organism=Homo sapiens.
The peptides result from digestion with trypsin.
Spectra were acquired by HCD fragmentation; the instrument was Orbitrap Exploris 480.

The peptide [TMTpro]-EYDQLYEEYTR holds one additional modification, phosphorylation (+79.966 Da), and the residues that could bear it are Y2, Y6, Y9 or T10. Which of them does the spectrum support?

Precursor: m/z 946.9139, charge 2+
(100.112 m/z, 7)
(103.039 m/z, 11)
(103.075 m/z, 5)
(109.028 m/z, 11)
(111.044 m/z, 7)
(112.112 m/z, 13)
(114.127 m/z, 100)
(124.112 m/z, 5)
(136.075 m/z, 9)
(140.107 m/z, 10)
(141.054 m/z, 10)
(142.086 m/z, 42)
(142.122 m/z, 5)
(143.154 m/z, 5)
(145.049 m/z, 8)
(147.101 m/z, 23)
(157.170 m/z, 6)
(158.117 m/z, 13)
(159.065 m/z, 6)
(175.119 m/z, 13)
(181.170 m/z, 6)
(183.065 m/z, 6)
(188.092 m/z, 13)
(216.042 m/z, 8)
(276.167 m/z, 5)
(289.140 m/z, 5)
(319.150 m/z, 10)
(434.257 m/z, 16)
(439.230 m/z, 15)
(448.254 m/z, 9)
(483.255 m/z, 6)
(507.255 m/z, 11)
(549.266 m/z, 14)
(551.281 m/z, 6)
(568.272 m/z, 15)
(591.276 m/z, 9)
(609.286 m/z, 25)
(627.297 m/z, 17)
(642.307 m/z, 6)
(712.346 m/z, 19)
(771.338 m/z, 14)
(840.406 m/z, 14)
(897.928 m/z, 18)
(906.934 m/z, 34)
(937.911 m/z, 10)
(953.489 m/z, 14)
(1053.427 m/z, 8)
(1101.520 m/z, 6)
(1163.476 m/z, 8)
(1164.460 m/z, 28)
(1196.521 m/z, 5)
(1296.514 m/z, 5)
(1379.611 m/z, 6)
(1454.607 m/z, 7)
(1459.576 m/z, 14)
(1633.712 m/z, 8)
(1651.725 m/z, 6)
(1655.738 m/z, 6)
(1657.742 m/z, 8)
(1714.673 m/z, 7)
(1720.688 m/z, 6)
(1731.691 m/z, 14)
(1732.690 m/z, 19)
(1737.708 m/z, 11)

With the modification on Y6 there is a fit to y3 at 439.230, y4 at 568.272 and b8 at 1454.607; with it on Y9 there is not. Fits Y6, not Y2: b3 at 712.346, b4 at 840.406 and b5 at 953.489. Placement on Y6 fits y3 at 439.230, y4 at 568.272 and b8 at 1454.607; placement on T10 does not. The modification is placed on Y6, which gives [TMTpro]-EYDQLY[Phospho]EEYTR.

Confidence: 0.99
Marked peaks: 175.12 = y1, 276.17 = y2, 439.23 = y3, 568.27 = y4, 1053.43 = y7, 1296.51 = y9, 1459.58 = y10, 434.26 = b1, 712.35 = b3, 840.41 = b4, 953.49 = b5, 1196.52 = b6, 1454.61 = b8, 1163.48 = y8-18, 1164.46 = y8-17, 897.93 = precursor-98^2, 937.91 = precursor-18^2, 136.08 = imm Y, 216.04 = imm Y(ph)